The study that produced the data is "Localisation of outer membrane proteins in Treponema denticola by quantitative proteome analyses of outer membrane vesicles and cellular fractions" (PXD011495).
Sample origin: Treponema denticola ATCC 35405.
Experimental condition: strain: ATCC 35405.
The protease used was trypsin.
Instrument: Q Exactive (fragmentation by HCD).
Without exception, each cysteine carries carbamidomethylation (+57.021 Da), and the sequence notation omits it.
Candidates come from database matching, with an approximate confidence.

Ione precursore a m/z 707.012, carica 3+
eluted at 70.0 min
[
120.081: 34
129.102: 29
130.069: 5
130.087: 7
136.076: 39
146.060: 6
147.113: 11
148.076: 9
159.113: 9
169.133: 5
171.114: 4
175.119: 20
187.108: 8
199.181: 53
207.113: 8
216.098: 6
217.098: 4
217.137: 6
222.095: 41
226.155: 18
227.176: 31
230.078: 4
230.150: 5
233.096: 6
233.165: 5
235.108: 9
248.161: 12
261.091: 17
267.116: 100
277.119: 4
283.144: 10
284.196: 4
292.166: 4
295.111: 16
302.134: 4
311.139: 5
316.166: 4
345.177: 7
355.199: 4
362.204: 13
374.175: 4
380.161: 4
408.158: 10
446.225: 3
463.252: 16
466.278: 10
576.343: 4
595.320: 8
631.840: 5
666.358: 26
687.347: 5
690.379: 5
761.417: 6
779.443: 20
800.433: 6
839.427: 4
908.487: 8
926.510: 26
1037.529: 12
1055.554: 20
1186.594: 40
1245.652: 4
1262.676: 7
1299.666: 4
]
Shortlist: {"MYFSVDNPKEFANITNTK": "almost certain"}
PTMs: none
Elemental formula: C95H143N23O30S
Calculated monoisotopic mass: 2118.0092 Da
Explained intensity: 42%
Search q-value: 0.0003
From protein: Tetracenomycin polyketide synthesis O-methyltransferase TcmP, putative (TDE_0301, Q73QZ2)
Precursor neutral mass: 2118.014 Da
Order not shown by the fragments: M1-Y2, S4-N7, P8-K9, N13-I14
Assigned peaks:
[
120.081: 34 <immonium F>
129.102: 29 <y1-H2O>
130.069: 5 <unassigned>
130.087: 7 <y1-NH3>
136.076: 39 <immonium Y>
146.060: 6 <unassigned>
147.113: 11 <y1>
148.076: 9 <unassigned>
159.113: 9 <unassigned>
169.133: 5 <unassigned>
171.114: 4 <unassigned>
175.119: 20 <unassigned>
187.108: 8 <unassigned>
199.181: 53 <unassigned>
207.113: 8 <unassigned>
216.098: 6 <unassigned>
217.098: 4 <unassigned>
217.137: 6 <unassigned>
222.095: 41 <unassigned>
226.155: 18 <unassigned>
227.176: 31 <unassigned>
230.078: 4 <unassigned>
230.150: 5 <y2-H2O>
233.096: 6 <unassigned>
233.165: 5 <unassigned>
235.108: 9 <unassigned>
248.161: 12 <y2>
261.091: 17 <unassigned>
267.116: 100 <a2>
277.119: 4 <unassigned>
283.144: 10 <unassigned>
284.196: 4 <unassigned>
292.166: 4 <unassigned>
295.111: 16 <b2>
302.134: 4 <SVD internal>
311.139: 5 <unassigned>
316.166: 4 <unassigned>
345.177: 7 <y3-NH3>
355.199: 4 <PKE internal>
362.204: 13 <y3>
374.175: 4 <unassigned>
380.161: 4 <unassigned>
408.158: 10 <unassigned>
446.225: 3 <y4-NH3>
463.252: 16 <y4>
466.278: 10 <unassigned>
576.343: 4 <unassigned>
595.320: 8 <unassigned>
631.840: 5 <y11^2>
666.358: 26 <unassigned>
687.347: 5 <PKEFAN internal>
690.379: 5 <y6>
761.417: 6 <y7>
779.443: 20 <unassigned>
800.433: 6 <unassigned>
839.427: 4 <y15^2>
908.487: 8 <y8>
926.510: 26 <unassigned>
1037.529: 12 <y9>
1055.554: 20 <unassigned>
1186.594: 40 <unassigned>
1245.652: 4 <y11-NH3>
1262.676: 7 <y11>
1299.666: 4 <unassigned>
]